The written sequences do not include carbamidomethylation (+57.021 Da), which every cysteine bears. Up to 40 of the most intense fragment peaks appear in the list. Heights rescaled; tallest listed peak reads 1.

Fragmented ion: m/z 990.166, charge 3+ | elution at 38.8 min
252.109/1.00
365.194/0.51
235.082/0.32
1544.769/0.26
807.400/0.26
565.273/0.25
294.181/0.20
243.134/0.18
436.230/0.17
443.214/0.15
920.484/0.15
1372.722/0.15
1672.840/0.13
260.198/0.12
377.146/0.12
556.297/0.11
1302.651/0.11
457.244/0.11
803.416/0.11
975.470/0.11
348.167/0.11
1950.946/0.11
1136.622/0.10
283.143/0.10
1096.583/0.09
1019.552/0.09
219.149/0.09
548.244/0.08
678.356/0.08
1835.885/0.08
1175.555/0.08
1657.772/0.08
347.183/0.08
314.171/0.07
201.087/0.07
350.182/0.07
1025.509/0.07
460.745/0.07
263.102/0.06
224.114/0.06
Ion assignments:
201.087,internal AE
224.114,a2
235.082,b2-NH3
243.134,internal EI
252.109,b2
283.143,b5^2
294.181,y2
314.171,internal LAE
347.183,b3-H2O
348.167,b3-NH3
365.194,b3
436.230,b4
443.214,internal AEIE
457.244,y3
460.745,b8^2
548.244,b5-NH3
565.273,b5
678.356,b6
807.400,b7
920.484,b8
975.470,y16^2
1019.552,b9
1096.583,y9
1302.651,y22^2
1372.722,y11
1544.769,y13
1672.840,y14
1835.885,y15
Top hit: NHLAEIEIVNYQGDYIGRPSEIYFK
Estimated probability: 0.99
PTMs: none | Formula: C136H202N34O41 | Intensity explained: 82% | Bonds covered: 15 of 24 | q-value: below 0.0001 | Protein's organism: Flavobacterium johnsoniae | Neutral mass: 2967.476 Da

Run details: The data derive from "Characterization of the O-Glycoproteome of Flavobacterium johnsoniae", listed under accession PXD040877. Sample from Flavobacterium johnsoniae UW101. Experimental condition: strain: UW101; extract: SDS-PAGE gel bands, trypsin digest. The proteins were cleaved with trypsin. Instrument: Orbitrap Fusion Lumos.